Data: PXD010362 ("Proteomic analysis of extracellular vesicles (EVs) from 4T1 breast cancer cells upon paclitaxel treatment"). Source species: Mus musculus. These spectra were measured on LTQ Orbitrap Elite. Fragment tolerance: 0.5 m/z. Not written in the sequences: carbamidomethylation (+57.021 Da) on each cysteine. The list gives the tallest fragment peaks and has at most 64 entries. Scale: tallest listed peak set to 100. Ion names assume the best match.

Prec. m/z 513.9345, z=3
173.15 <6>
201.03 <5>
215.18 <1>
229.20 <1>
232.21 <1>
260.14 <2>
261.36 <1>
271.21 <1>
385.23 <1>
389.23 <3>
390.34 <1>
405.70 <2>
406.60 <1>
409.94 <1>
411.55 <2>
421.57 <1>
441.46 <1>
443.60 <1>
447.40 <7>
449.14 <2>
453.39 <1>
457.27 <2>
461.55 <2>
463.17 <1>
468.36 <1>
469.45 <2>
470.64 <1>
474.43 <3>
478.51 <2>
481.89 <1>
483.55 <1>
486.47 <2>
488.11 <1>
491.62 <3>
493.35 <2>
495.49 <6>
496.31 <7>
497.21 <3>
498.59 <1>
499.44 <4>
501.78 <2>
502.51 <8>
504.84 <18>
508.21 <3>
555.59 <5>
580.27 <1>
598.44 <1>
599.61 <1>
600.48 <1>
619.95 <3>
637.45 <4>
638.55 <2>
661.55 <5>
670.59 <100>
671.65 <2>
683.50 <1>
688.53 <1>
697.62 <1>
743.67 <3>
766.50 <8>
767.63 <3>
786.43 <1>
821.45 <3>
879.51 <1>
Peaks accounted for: 201.03 (y_2-NH3) | 496.31 (b_5-H3PO4) | 497.21 (b_5-H3PO4 13C) | 504.84 (b_10-H3PO4++) | 508.21 (prec-H2O+++) | 821.45 (b_7)
Candidates:
1. LET[Phospho]AVRASQASKAK, 0.50
2. LETAVRAS[Phospho]QASKAK, 0.25
3. LETAVRASQAS[Phospho]KAK, 0.10
4. anything else, 0.15